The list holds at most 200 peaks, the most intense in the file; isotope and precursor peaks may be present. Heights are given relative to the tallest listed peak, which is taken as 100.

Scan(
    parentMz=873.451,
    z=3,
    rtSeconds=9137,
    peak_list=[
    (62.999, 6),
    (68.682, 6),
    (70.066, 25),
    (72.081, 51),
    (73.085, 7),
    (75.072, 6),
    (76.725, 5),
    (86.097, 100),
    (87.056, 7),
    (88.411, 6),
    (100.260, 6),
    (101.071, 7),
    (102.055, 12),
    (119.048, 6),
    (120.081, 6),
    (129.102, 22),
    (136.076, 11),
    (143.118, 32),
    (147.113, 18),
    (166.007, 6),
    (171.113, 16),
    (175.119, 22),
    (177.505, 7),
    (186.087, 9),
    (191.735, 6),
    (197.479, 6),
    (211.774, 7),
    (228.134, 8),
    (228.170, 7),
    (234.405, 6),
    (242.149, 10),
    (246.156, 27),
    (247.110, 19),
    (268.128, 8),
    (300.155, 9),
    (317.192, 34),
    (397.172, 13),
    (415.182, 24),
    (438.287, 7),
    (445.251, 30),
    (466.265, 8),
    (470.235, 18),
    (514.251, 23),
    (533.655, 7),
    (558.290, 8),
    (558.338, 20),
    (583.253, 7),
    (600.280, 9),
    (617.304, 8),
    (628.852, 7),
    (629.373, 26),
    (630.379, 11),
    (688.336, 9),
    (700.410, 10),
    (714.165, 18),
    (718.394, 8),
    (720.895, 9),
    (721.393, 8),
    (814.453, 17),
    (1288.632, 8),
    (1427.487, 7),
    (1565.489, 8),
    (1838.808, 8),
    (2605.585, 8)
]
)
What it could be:
#1 GLNNAFAYDLVPSTEVINAALQAAR	90%
PTMs: none; Monoisotopic mass: 2617.3500 Da; Intensity explained: 70%; Backbone bonds with an ion: 14 of 24; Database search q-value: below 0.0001; Precursor neutral mass: 2617.331 Da
Annotated peaks: 70.066 -> immonium P, 72.081 -> immonium V, 73.085 -> immonium V+i, 86.097 -> immonium L/I, 87.056 -> immonium N, 101.071 -> immonium Q, 102.055 -> immonium E, 120.081 -> immonium F, 136.076 -> immonium Y, 143.118 -> a2, 171.113 -> b2, 175.119 -> y1, 186.087 -> int. NA, 228.134 -> int. LN, 242.149 -> int. LQ, 246.156 -> y2, 268.128 -> b3-17, 317.192 -> y3, 415.182 -> int. PSTE, 445.251 -> y4, 470.235 -> b5, 514.251 -> int. PSTEV, 558.338 -> y5, 600.280 -> b6-17, 617.304 -> b6, 628.852 -> y12^2, 629.373 -> y6, 630.379 -> y6+i, 688.336 -> b7, 700.410 -> y7, 720.895 -> y14^2, 721.393 -> y14^2+i, 814.453 -> y8

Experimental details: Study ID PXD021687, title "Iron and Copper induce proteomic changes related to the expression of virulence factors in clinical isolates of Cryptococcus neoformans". Sample: Cryptococcus neoformans VNI. The sample: strain: clinical isolate 2807 (VNI); material: cytoplasmic protein extract of yeast cells; medium: minimal medium. The sample was digested using trypsin. Source instrument: Q Exactive HF.